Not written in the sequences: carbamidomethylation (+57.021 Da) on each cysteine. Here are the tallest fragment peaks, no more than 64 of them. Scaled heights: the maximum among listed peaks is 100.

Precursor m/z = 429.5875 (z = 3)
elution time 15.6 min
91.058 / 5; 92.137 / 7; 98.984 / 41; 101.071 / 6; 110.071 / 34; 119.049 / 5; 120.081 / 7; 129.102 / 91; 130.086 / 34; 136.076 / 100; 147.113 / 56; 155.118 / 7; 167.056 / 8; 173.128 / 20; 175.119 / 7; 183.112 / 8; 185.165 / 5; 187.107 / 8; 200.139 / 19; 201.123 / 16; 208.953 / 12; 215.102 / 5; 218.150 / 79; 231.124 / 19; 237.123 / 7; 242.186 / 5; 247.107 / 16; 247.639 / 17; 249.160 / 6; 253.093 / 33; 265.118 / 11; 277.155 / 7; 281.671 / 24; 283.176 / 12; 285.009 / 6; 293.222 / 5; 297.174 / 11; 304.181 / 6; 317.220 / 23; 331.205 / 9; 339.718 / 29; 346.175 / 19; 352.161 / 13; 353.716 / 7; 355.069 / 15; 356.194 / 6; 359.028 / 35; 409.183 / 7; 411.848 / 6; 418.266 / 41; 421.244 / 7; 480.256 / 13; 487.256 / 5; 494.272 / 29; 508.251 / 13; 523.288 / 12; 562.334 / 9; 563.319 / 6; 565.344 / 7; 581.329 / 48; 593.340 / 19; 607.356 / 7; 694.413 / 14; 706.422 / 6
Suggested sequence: IKHDVLYTVAK (99%)
PTMs: none; Chemical formula: C60H99N15O16; Calculated mass: 1285.7394 Da; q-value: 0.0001; Neutral mass: 1285.741 Da; Stretches of unproven order: I1-K2, H3-D4
Annotation: 110.071 -> immonium H | 129.102 -> y1-H2O | 130.086 -> y1-NH3 | 136.076 -> immonium Y | 147.113 -> y1 | 187.107 -> internal DV-CO | 200.139 -> y2-H2O | 201.123 -> y2-NH3 | 215.102 -> internal DV | 218.150 -> y2 | 237.123 -> internal YT-CO | 242.186 -> b2 | 247.107 -> internal YT-H2O | 247.639 -> b4^2+ | 249.160 -> internal LY-CO | 253.093 -> internal HD | 265.118 -> internal YT | 277.155 -> internal LY | 297.174 -> b5^2+ | 317.220 -> y3 | 352.161 -> internal HDV | 353.716 -> b6^2+ | 418.266 -> y4 | 480.256 -> internal KHDV | 494.272 -> b4 | 523.288 -> y9^2+ | 563.319 -> y5-H2O | 565.344 -> a5 | 581.329 -> y5 | 593.340 -> b5 | 694.413 -> y6 | 706.422 -> b6

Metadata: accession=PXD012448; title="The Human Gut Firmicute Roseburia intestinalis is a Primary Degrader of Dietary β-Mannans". The sample under study is from Roseburia intestinalis L1-82. Conditions of this sample: strain: L1-82; genome: PRJNA30005; medium: YCFA with 0.5% glucose; time: mid-exponential phase. Enzyme: trypsin. Fragmentation was carried out by HCD, with Q Exactive as the instrument.